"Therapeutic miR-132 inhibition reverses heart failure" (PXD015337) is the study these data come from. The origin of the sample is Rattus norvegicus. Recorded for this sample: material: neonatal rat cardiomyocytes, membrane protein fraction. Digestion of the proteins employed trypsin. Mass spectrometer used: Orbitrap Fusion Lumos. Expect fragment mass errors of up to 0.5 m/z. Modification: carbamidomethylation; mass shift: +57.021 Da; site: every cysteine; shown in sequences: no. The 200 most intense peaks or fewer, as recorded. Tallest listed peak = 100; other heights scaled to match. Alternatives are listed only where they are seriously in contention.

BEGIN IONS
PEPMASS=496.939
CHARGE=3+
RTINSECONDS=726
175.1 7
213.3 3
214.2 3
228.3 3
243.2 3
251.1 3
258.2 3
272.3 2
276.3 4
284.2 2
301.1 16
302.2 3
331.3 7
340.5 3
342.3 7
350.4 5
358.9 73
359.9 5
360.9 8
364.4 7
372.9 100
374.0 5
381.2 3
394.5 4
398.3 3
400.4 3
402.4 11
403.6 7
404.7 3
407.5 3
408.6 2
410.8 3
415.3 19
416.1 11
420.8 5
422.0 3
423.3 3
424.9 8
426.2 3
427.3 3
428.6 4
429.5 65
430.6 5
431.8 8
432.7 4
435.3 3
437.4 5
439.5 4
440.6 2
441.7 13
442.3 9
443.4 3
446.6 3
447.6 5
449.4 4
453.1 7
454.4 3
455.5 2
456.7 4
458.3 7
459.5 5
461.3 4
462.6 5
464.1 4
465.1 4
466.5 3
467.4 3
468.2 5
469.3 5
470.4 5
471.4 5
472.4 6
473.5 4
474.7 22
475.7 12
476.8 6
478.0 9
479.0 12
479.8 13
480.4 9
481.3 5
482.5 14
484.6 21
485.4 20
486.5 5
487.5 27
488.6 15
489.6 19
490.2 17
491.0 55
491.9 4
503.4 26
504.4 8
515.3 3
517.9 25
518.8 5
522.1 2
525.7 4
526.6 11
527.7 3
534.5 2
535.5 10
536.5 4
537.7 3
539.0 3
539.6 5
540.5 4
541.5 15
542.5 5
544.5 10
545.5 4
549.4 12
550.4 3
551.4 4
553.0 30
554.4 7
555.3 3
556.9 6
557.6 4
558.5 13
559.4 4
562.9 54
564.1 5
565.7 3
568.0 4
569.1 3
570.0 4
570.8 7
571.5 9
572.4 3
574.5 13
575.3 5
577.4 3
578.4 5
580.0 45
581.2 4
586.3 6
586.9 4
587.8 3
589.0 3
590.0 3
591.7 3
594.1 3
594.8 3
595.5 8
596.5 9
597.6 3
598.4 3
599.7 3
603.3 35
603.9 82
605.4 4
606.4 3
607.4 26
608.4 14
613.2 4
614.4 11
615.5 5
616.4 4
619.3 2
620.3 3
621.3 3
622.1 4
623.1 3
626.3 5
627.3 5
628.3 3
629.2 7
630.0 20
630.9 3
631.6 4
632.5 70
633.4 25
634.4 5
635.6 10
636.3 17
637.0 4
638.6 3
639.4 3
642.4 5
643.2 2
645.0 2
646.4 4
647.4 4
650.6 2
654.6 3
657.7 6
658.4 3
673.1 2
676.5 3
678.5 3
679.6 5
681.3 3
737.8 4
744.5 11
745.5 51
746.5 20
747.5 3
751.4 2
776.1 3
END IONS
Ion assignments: 402.4 (y4+); 503.4 (y5+ +T); 632.5 (y6+ +E); 745.5 (y7+ +L); 574.5 (y11++); 607.4 (b6+); 744.5 (b7+ +H); 372.9 (b7++); 429.5 (b8++ +L); 544.5 (b10++ +ET); 580.0 (b11++ +A); 614.4 (y6-H2O+); 491.0 (prec-H2O+++); 504.4 (y5+ iso1); 615.5 (y6-H2O+ iso1); 633.4 (y6+ iso1); 746.5 (y7+ iso1)
Best candidate: GRQPPAHLETAVGR
Est. probability: 99%
Runners-up: none close
PTMs: none
Formula: C63H105N23O19
Calculated monoisotopic mass: 1487.7957 Da
Matched intensity: 30%
Bond coverage: 7 of 13
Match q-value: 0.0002
Protein's organism: Rattus norvegicus
Neutral mass: 1487.795 Da
Order not fixed by the main ion series: G1-Q3, P4-A6, V12-R14